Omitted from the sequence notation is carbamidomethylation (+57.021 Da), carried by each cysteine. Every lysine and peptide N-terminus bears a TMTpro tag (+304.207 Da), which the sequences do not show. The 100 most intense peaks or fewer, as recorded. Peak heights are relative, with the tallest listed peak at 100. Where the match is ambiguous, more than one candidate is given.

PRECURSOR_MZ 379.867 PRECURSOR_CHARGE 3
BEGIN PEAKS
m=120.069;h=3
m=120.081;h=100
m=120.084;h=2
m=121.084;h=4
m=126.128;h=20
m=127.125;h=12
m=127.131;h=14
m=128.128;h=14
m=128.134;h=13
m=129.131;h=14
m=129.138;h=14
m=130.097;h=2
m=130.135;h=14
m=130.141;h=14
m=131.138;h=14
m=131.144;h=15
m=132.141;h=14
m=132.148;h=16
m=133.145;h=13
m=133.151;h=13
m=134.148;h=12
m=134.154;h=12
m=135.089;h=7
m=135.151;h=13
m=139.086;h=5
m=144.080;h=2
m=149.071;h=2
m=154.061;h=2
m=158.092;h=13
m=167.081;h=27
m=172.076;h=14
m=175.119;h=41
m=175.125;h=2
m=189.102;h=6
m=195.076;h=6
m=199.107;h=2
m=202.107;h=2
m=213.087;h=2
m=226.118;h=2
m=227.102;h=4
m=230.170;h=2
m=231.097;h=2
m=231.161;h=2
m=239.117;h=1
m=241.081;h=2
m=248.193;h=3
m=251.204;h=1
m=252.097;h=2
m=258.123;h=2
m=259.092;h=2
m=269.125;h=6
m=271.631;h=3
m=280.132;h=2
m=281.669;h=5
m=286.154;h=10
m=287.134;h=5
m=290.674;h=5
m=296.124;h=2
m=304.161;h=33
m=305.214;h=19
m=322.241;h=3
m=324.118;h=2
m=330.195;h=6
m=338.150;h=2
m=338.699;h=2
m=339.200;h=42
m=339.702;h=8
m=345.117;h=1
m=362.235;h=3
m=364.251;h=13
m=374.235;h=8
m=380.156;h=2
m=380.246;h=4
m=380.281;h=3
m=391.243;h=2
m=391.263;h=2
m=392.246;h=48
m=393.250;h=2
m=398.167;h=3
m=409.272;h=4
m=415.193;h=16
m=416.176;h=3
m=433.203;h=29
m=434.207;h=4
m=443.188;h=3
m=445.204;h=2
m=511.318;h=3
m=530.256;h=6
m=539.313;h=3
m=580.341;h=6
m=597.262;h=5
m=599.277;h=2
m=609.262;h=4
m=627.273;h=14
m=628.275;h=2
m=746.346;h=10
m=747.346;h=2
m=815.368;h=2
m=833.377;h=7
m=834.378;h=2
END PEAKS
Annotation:
* 120.081 = immonium F
* 121.084 = immonium F 13C
* 126.128 = reporter
* 127.125 = reporter
* 127.131 = reporter
* 128.128 = reporter
* 128.134 = reporter
* 129.131 = reporter
* 129.138 = reporter
* 130.135 = reporter
* 130.141 = reporter
* 131.138 = reporter
* 131.144 = reporter
* 132.141 = reporter
* 132.148 = reporter
* 133.145 = reporter
* 133.151 = reporter
* 134.148 = reporter
* 134.154 = reporter
* 135.151 = reporter
* 139.086 = int. S(-h2o)P-CO
* 149.071 = int. S(-h2o)P-H2O
* 158.092 = y(1)-NH3
* 167.081 = int. S(-h2o)P
* 175.119 = y(1)
* 199.107 = int. PE-CO
* 227.102 = int. PE
* 231.097 = int. EE-CO
* 241.081 = int. EE-H2O
* 259.092 = int. EE
* 287.134 = y(2)-NH3
* 296.124 = int. S(-h2o)PE
* 304.161 = y(2)
* 305.214 = intact tag
* 364.251 = a(1)
* 392.246 = b(1)
* 393.250 = b(1) 13C
* 415.193 = y(3)-H2O
* 416.176 = y(3)-NH3
* 433.203 = y(3)
* 434.207 = y(3) 13C
* 511.318 = a(2)
* 530.256 = y(4)
* 539.313 = b(2)
* 580.341 = a(3)
* 599.277 = y(5)
* 746.346 = y(6)
* 747.346 = y(6) 13C
Best match: SFS(-h2o)PEER
Certainty: very likely, 90%
Mods: dehydration on S3
Calculated monoisotopic mass: 1136.5787 Da
Bonds covered: 6 of 6
Protein: Tight junction protein 2 (TJP2, Q9UDY2)
Organism: Homo sapiens
Observed mass: 1136.579 Da
Order not shown by the fragments: none

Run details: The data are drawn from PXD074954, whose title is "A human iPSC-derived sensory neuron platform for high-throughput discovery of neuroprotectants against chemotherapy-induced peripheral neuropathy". The sample was obtained from Homo sapiens. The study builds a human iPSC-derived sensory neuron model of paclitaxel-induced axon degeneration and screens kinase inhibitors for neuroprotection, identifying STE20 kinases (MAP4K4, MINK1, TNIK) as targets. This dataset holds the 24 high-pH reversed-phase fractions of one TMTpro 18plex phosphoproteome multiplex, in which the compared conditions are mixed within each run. Digestion enzyme: trypsin. Fragmentation: HCD; instrument: Orbitrap Ascend.